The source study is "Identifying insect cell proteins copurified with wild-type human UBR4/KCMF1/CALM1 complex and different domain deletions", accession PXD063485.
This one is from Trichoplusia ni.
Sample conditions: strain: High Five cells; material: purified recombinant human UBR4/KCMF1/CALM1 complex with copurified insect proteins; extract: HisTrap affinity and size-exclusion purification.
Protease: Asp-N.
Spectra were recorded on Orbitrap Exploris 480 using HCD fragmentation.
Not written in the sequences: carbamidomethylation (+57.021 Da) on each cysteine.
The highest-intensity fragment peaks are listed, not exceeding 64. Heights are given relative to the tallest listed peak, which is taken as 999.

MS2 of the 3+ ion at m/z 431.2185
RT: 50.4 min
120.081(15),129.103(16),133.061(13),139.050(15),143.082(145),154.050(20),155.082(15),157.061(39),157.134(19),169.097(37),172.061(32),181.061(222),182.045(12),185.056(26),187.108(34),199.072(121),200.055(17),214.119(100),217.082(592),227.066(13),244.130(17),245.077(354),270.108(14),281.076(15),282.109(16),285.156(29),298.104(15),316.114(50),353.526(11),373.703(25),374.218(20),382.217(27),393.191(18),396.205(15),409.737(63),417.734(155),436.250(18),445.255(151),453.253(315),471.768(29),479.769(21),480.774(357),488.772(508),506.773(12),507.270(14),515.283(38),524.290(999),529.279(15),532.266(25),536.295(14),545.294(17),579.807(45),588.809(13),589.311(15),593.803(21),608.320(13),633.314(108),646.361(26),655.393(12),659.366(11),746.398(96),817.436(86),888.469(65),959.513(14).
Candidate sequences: {"DEAAAALTRMRS": "confident"}
Calculated mass: 1290.6350 Da | Error: -1.1 ppm | Backbone bonds with an ion: 8 of 11 | From protein: Ankyrin repeat domain-containing protein 17 isoform X1 (LOC113496677, A0A7E5VUF2) | Protein's organism: Trichoplusia ni | Neutral mass: 1290.634 Da
Annotation: 143.082 int(AA), 214.119 int(AAA), 217.082 a2, 227.066 b2-H2O, 245.077 b2, 285.156 int(AAAA), 298.104 b3-H2O, 316.114 b3, 373.703 y6-NH3 2+, 382.217 y6 2+, 393.191 y3, 417.734 y7 2+, 453.253 y8 2+, 479.769 y9-H2O 2+, 488.772 y9 2+, 515.283 y10-H2O 2+, 524.290 y10 2+, 532.266 y4-NH3, 545.294 int(TRMR), 579.807 y11-H2O 2+, 588.809 y11 2+, 589.311 y11 2+ isotope, 593.803 b11 2+, 633.314 y5-NH3, 746.398 y6-NH3, 817.436 y7-NH3, 888.469 y8-NH3, 959.513 y9-NH3